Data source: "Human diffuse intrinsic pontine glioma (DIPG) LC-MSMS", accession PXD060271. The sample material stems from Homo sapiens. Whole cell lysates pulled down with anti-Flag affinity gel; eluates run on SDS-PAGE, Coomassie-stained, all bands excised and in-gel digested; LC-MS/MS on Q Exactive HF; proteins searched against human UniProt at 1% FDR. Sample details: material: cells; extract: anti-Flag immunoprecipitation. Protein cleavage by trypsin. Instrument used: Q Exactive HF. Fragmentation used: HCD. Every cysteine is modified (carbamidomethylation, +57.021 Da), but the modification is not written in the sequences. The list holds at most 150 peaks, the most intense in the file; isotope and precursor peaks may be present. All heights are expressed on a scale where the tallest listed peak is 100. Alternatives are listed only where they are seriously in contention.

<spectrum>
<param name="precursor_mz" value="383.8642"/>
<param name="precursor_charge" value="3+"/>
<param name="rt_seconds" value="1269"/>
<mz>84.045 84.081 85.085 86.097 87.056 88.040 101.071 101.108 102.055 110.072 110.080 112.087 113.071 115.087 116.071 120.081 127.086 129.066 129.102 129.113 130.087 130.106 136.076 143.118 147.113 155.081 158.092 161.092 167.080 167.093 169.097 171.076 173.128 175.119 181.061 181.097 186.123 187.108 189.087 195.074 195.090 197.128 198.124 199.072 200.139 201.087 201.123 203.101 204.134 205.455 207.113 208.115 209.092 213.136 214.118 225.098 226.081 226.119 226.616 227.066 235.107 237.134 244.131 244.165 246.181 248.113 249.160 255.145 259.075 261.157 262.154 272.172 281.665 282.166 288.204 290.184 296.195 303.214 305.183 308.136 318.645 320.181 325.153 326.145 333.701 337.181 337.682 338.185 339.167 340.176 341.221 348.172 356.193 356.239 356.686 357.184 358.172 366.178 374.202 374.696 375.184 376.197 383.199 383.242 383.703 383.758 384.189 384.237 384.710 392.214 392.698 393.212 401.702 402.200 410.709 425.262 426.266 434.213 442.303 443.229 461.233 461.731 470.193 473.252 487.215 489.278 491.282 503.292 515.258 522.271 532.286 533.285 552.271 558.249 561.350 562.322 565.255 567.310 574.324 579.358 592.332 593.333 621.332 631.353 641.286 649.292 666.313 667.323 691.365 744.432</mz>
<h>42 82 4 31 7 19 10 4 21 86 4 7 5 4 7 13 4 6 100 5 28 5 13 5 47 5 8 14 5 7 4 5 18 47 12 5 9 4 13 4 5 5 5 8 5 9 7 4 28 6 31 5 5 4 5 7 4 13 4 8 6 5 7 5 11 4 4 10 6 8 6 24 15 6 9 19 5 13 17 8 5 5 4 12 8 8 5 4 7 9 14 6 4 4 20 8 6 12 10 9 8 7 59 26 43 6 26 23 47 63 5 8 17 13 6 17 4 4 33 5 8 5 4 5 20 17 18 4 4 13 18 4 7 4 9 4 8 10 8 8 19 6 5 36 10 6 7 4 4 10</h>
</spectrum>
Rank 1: DKNEATVSTGK
Est. probability: 0.99
Modifications: none
Error: +3.0 ppm
Matched intensity: 32%
Backbone bonds with an ion: 9 of 10
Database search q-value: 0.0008
From protein: HBS1-like protein (HBS1L, Q9Y450)
Precursor neutral mass: 1148.571 Da
Fragment annotation: 129.102 is y1-H2O, 84.081 is imm(K-NH3), 392.214 is y4, 147.113 is y1, 84.045 is imm(E-H2O), 204.134 is y2, 130.087 is y1-NH3, 102.055 is imm(E), 487.215 is b4, 88.040 is a1, 592.332 is y6, 491.282 is y5, 305.183 is y3, 226.119 is b2-H2O, 641.286 is b6-H2O, 374.202 is y4-H2O, 186.123 is y2-H2O, 574.324 is y6-H2O, 375.184 is y4-NH3, 87.056 is imm(N), 244.131 is b2, 593.333 is y6 13C, 235.107 is b4-H2O++, 358.172 is b3, 130.106 is y1-H2O 13C, 171.076 is b3-NH3++, 187.108 is y2-NH3, 85.085 is imm(K-NH3) 13C, 101.108 is imm(K), 470.193 is b4-NH3, 558.249 is b5